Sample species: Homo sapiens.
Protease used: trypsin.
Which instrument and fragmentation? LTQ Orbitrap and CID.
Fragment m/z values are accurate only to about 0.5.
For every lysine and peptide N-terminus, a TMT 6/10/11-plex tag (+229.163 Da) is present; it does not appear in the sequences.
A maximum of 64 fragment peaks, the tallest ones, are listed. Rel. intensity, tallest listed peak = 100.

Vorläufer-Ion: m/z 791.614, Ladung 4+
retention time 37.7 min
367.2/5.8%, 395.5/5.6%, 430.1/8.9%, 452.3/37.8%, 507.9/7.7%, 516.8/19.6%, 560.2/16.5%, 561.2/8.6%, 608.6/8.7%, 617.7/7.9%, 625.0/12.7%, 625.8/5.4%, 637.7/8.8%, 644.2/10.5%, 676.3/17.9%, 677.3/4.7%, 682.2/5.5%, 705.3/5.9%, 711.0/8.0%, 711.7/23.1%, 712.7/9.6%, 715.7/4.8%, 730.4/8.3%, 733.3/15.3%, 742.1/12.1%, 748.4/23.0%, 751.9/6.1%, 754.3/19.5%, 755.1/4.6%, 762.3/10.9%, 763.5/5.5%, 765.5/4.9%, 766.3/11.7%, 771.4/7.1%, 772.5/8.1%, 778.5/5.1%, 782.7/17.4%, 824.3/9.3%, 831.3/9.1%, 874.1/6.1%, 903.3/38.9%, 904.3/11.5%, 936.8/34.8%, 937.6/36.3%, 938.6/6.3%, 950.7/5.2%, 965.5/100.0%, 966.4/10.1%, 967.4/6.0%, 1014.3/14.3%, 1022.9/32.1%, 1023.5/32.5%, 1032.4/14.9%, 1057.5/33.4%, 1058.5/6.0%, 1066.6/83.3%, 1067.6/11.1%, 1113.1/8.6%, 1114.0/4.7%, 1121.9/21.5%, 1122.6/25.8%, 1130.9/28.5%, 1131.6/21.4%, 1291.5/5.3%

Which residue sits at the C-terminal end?
Arginine, symbol R.

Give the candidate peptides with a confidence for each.
TVMDGGLESDGPNMTENGLEDESRPQR
Reliability: 0.99

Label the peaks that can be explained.
* 772.5 = y6
* 766.3 = y13 2+
* 831.3 = y14 2+
* 936.8 = y16 2+
* 625.0 = y16 3+
* 965.5 = y17 2+
* 644.2 = y17 3+
* 1022.9 = y18 2+
* 1066.6 = y19 2+
* 1130.9 = y20 2+
* 430.1 = b2
* 676.3 = b4
* 733.3 = b5
* 903.3 = b7
* 452.3 = b7 2+
* 1032.4 = b8
* 1291.5 = b11
* 751.9 = b13 2+
* 1057.5 = y19-H2O 2+
* 762.3 = a6
* 754.3 = y6-H2O or y20 3+
* 677.3 = b4 isotope
* 904.3 = b7 isotope

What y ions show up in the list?
y6, y13, y14, y16, y17, y18, y19 and y20.

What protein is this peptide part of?
RNA-binding protein FXR2 (FXR2, P51116), residues 558 to 584.

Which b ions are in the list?
b2, b4, b5, b7, b8, b11 and b13.

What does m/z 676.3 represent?
The ion at m/z 676.3 is b4, corresponding to the first 4 residues (TVMD), charge 1+.